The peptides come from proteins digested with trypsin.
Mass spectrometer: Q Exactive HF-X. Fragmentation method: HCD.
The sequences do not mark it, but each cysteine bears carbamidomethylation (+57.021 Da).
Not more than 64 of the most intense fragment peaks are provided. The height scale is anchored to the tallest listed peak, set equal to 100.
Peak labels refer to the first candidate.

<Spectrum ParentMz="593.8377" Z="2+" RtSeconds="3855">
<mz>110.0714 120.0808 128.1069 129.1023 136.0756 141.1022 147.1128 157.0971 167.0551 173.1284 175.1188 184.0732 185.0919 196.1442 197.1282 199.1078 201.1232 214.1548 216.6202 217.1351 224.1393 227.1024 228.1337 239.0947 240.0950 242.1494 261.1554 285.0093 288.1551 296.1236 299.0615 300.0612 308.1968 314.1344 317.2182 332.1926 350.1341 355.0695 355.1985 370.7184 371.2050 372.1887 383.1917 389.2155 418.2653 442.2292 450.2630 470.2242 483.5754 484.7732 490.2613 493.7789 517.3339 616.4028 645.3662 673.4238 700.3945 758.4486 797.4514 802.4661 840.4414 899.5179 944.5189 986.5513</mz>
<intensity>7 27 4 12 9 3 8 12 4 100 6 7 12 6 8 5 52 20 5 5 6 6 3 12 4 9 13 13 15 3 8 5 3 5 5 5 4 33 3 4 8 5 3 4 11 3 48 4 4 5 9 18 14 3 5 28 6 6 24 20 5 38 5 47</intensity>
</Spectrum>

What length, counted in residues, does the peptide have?
A total of 12 residues.

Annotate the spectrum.
y1 +K (147.1128), y3 +GL (317.2182), y4 +T (418.2653), y5 +V (517.3339), y6 +V (616.4028), y7 +G (673.4238), y8 +E (802.4661), y9 +P (899.5179), y9²⁺ (450.2630), y10 +S (986.5513), y10²⁺ (493.7789), b2 +TV (201.1232), b3 +S (288.1551), y1-H2O (129.1023), y10-H2O²⁺ (484.7732), a2 (173.1284), internal GV (157.0971), internal SP (185.0919), internal PE-CO (199.1078), internal PE (227.1024), internal SPE-H2O (296.1236), internal SPE (314.1344), internal PEGV (383.1917)

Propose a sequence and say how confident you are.
TVSPEGVVTGLK
Conf.: almost certain
Could also be: none

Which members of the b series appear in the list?
b2 and b3.

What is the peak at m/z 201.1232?
m/z: 201.1232 | Ion: b2 | Description: the first 2 residues (TV), charge 1+